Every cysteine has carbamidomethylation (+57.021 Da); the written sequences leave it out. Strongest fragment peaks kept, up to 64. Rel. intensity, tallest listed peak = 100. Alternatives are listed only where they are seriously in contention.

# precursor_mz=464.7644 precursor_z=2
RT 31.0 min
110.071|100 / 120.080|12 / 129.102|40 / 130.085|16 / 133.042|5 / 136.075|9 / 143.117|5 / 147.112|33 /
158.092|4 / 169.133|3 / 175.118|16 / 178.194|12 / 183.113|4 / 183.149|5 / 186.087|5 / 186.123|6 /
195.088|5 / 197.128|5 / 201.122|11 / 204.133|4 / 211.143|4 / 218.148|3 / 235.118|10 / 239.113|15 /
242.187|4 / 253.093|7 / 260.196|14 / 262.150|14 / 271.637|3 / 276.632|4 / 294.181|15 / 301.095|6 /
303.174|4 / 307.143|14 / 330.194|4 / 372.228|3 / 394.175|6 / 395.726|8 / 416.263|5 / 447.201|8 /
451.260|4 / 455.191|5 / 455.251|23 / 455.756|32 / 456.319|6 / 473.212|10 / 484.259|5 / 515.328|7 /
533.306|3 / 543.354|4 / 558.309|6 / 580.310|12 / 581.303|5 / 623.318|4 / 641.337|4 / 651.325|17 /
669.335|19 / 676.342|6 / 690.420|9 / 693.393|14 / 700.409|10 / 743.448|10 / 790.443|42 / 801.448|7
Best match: HTFSPVIK
Est. probability: 0.98
Alternatives: -
Error: -3.8 ppm
Share of listed intensity explained: 48%
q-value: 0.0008
From protein: Rho guanine nucleotide exchange factor 12 (ARHGEF12, Q9NZN5)
Protein positions: 1074-1081
Precursor neutral mass: 927.514 Da
Peaks accounted for:
147.112	y1
260.196	y2
456.319	y4
543.354	y5
690.420	y6
239.113	b2
473.212	b4
669.335	b6
129.102	y1-H2O
130.085	y1-NH3
242.187	y2-H2O
276.632	b5-H2O^2+
651.325	b6-H2O
641.337	a6
455.756	precursor-H2O^2+
169.133	internal PV-CO
197.128	internal PV
110.071	imm. H
120.080	imm. F

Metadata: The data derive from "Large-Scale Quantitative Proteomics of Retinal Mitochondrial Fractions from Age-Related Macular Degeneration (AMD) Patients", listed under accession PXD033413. Taxonomy: Homo sapiens. Sample details: material: retinal pigment epithelium, organelle-enriched fraction; clinical group: no AMD (Minnesota Grading System stage 1). Proteins were proteolysed with trypsin. Instrument used: Orbitrap Fusion Lumos.